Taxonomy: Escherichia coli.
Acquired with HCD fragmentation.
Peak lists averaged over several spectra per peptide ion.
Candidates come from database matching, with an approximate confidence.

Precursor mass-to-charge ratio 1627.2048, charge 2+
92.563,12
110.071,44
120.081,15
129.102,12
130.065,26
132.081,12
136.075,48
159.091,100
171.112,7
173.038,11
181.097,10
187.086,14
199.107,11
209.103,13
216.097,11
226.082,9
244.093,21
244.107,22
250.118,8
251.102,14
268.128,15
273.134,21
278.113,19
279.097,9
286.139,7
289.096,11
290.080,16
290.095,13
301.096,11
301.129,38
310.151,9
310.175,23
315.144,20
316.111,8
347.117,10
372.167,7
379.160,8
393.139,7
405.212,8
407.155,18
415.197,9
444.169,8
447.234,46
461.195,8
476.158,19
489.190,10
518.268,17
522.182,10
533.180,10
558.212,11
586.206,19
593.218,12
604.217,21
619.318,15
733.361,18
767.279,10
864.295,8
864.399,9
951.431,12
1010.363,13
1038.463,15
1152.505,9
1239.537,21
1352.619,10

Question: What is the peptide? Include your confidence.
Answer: AGWCADYNEPTSFLNTMLSNSSMNTAHYK, high, 99%

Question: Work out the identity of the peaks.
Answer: imm. H 110.071; imm. F 120.081; y1-H2O 129.102; imm. Y 136.075; imm. W 159.091; internal PT-CO 171.112; internal PT-H2O 181.097; internal PT 199.107; internal AH 209.103; internal NT 216.097; internal NE-H2O 226.082; internal NE 244.093; internal GW 244.107; internal YN-CO 250.118; internal DY-CO 251.102; internal PTS-H2O 268.128; internal HY-CO 273.134; internal YN 278.113; internal DY 279.097; internal PTS 286.139; internal CAD 290.080; internal WC 290.095; internal HY 301.129; internal TAH 310.151; y2 310.175; b3 315.144; internal GWC 347.117; internal AHY 372.167; internal DYN 393.139; internal YNE 407.155; y3 447.234; a5 461.195; internal WCAD 476.158; b5 489.190; y4 518.268; internal DYNE 522.182; b6-H2O 586.206; b6 604.217; y5 619.318; y6 733.361; b7 767.279; b8-NH3 864.295; y7 864.399; y8 951.431; b9 1010.363; y9 1038.463; y10 1152.505; y11 1239.537; y12 1352.619

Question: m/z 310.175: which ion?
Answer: The ion y2 gives the peak at m/z 310.175; it corresponds to the last 2 residues (YK), charge 1+.